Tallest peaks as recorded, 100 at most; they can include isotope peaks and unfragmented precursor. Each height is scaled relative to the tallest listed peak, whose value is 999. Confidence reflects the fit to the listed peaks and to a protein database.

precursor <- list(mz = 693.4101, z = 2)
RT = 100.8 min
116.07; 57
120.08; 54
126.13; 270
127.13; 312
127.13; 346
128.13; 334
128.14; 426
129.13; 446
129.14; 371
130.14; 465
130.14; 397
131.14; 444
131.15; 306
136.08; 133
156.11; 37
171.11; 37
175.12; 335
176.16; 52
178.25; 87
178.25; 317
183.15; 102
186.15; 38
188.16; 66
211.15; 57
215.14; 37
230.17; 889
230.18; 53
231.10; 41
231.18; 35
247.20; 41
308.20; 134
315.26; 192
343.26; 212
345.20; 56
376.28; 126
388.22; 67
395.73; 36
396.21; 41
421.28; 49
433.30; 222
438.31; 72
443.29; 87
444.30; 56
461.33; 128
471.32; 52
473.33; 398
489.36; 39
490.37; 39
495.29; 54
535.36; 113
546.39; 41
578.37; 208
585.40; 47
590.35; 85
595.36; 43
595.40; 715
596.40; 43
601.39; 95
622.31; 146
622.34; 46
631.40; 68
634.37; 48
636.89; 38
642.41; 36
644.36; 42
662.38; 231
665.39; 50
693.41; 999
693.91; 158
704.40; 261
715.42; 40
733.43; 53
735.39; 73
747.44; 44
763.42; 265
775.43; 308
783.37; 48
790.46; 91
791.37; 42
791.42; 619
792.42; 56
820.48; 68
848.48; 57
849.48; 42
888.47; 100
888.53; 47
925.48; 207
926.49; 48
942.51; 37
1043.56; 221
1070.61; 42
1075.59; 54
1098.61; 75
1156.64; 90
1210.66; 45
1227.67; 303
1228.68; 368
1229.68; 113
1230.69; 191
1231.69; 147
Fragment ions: {"175.12": "y(1)", "595.40": "y(5)", "942.51": "y(7)", "1043.56": "y(8)", "343.26": "b(1)", "444.30": "b(2)", "662.38": "b(3)", "791.42": "b(4)", "888.47": "b(5)", "1098.61": "b(7)", "578.37": "y(5)-NH3", "925.48": "y(7)-NH3", "644.36": "b(3)-H2O", "315.26": "a(1)", "763.42": "a(4)", "1070.61": "a(7)", "693.41": "parent 2+", "308.20": "internal PPI", "421.28": "internal PPIL", "230.17": "intact tag", "126.13": "reporter", "127.13": "reporter", "127.13": "reporter", "128.13": "reporter", "128.14": "reporter", "129.13": "reporter", "129.14": "reporter", "130.14": "reporter", "130.14": "reporter", "131.14": "reporter", "131.15": "reporter", "231.18": "intact tag isotope", "596.40": "y(5) isotope", "693.91": "parent 2+ isotope", "792.42": "b(4) isotope", "926.49": "y(7)-NH3 isotope"}
Candidate peptides:
  [+229.1629]-ITW[+31.9898]EPPILR (highly likely, 90%)
Modifications: a TMT 6/10/11-plex tag on the N-terminus and dioxidation on W3 | Molecular formula: C62[13C]4H105N14[15N]O17 | Error: +10.0 ppm | Bond coverage: 7 of 8 | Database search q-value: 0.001 | Neutral mass: 1384.806 Da | Order not fixed by the main ion series: P6-I7

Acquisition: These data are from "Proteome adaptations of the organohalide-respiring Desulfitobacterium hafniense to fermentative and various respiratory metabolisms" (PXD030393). The sample under study is from Desulfitobacterium hafniense DCB-2. Sample conditions: strain: DCB-2; material: cells; extract: OFF-Gel peptide fraction; fraction: 06. Proteins were proteolysed with trypsin. Mass spectrometer Orbitrap Fusion Lumos, fragmentation HCD.